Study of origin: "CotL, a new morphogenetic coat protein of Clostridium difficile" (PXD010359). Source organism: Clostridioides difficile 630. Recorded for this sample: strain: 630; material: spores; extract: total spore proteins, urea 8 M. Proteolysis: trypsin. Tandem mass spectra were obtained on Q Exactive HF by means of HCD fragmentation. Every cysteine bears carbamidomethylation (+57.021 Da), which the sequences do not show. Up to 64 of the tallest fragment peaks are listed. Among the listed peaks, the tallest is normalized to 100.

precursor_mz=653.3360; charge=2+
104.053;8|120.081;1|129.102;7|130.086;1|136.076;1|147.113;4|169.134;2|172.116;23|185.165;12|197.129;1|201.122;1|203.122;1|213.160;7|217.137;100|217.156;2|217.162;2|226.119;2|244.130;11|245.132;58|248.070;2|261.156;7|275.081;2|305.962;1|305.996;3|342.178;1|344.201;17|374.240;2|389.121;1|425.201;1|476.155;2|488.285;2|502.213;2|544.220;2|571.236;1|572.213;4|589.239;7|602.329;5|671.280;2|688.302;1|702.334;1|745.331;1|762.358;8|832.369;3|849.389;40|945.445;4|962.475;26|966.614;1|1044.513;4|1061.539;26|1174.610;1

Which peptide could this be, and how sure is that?
MIVLSCNNLNK
Assignment confidence: 0.99

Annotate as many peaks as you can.
104.053 M immonium, 129.102 y1-H2O, 130.086 y1-NH3, 147.113 y1, 185.165 internal IV-CO, 201.122 internal LS, 213.160 internal IV, 217.137 a2, 244.130 y2-NH3, 245.132 b2, 248.070 internal SC, 261.156 y2, 275.081 internal CN, 342.178 internal NNL, 344.201 b3, 374.240 y3, 389.121 internal CNN, 425.201 y7++, 476.155 internal SCNN, 488.285 y4, 602.329 y5, 745.331 y6-NH3, 762.358 y6, 832.369 y7-NH3, 849.389 y7, 945.445 y8-NH3, 962.475 y8, 1044.513 y9-NH3, 1061.539 y9

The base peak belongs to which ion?
The annotation at m/z 217.137 is a2, which stands for the first 2 residues (MI), charge 1+, minus CO.

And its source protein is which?
ABC-type transport system, ATP-binding protein (CD630_01700, Q18CQ9), residues 1 to 11.